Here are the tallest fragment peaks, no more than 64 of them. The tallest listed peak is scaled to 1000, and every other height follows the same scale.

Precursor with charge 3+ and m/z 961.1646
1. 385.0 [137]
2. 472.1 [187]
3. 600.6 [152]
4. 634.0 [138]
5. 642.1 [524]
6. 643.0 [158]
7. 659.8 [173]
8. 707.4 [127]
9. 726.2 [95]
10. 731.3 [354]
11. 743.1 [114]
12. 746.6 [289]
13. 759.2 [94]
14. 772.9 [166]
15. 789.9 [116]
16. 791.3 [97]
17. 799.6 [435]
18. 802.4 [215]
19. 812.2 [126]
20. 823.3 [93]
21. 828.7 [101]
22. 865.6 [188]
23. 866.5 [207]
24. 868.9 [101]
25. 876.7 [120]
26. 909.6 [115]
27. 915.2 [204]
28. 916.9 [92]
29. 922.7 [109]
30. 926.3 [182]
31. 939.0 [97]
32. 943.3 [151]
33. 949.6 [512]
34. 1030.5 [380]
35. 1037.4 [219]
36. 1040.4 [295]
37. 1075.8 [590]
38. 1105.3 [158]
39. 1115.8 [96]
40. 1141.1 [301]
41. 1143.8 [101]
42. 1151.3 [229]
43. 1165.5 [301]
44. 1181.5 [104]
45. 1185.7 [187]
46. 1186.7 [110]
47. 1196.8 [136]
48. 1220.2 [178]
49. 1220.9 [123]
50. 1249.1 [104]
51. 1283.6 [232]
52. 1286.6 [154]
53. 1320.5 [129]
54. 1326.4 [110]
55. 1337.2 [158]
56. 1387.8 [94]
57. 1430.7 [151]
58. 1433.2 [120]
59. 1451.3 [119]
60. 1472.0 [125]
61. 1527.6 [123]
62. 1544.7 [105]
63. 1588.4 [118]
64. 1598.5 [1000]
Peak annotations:
| m/z | ion |
|---|---|
| 1598.5 | b(14) |
| 1075.8 | b(20)^2 |
| 642.1 | y(12)^2 |
| 799.6 | b(14)^2 |
| 1030.5 | y(9) |
| 731.3 | y(6) |
| 1165.5 | y(22)^2 |
| 1141.1 | b(21)^2 |
| 1040.4 | b(19)^2 |
| 1283.6 | y(12) |
| 1151.3 | b(10) |
| 1037.4 | b(9) |
| 802.4 | y(7) |
| 915.2 | y(8) |
| 472.1 | y(4) |
| 926.3 | b(17)^2 |
| 772.9 | y(14)^2 |
| 1286.6 | y(24)^2 |
| 1430.7 | y(13) |
| 385.0 | y(3) |
| 1320.5 | b(12)-NH3 |
| 876.7 | b(16)^2 |
| 922.7 | y(17)^2 |
| 1544.7 | y(14) |
| 1249.1 | b(23)^2 |
| 726.2 | b(13)^2 |
Candidates, best first: {"YFLETGNIVNSVNFPGVDIAMQSPIR": "confident, 99%"}
Molecular formula: C130H201N33O39S
Calculated mass: 2880.4480 Da
Precursor error: +8.3 ppm
Matched intensity: 56%
Bonds covered: 15 of 25
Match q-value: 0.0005
Protein match: D-3-phosphoglycerate dehydrogenase (C8U37_105167, A0A2T5IN82)
Residues: 291-316
Organism: Trichococcus patagoniensis
Measured neutral mass: 2880.472 Da

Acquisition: In terms of species, the sample is from Trichococcus patagoniensis. Conditions of this sample: strain: DSM 18806T; material: cells; treatment: growth at 30 °C; extract: French press lysate, in-gel tryptic digest; fraction: gel slice b. Digest: trypsin. These are CID spectra acquired on LTQ Orbitrap. Low-resolution MS/MS; allow 0.5 m/z on fragment masses.